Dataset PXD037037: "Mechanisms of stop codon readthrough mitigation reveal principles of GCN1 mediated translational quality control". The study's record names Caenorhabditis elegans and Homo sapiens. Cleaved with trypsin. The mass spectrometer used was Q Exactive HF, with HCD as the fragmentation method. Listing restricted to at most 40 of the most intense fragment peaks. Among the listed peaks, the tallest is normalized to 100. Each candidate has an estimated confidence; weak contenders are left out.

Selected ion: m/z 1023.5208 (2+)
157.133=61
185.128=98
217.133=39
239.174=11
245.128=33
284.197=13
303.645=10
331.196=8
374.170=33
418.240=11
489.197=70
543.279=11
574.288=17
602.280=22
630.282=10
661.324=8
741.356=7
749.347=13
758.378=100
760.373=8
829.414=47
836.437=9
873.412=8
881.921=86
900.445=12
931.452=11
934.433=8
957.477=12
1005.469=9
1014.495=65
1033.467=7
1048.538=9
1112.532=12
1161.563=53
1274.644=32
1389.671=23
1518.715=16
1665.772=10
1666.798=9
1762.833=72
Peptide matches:
#1 ALVPFEDLFGQAPGGERDK 0.99
Elemental formula: C92H140N24O29; Mass error: +2.6 ppm; Backbone bonds with an ion: 13 of 18; Protein: Evolutionarily conserved signaling intermediate in Toll pathway, mitochondrial (ECSIT, Q9BQ95); Residues: 68-86; Precursor neutral mass: 2045.027 Da; Order not shown by the fragments: A1-L2, G14-E16, R17-K19
Peak identities: 157.133 (a_2); 185.128 (b_2); 217.133 (internal PF-CO); 245.128 (internal PF); 284.197 (b_3); 374.170 (internal PFE); 418.240 (y_3); 489.197 (internal PFED); 602.280 (internal PFEDL); 661.324 (y_6); 741.356 (y_7-NH3); 749.347 (internal PFEDLF); 758.378 (y_7); 829.414 (y_8); 873.412 (y_16-NH3++); 881.921 (y_16++); 931.452 (y_17++); 957.477 (y_9); 1014.495 (y_10); 1161.563 (y_11); 1274.644 (y_12); 1389.671 (y_13); 1518.715 (y_14); 1665.772 (y_15); 1762.833 (y_16)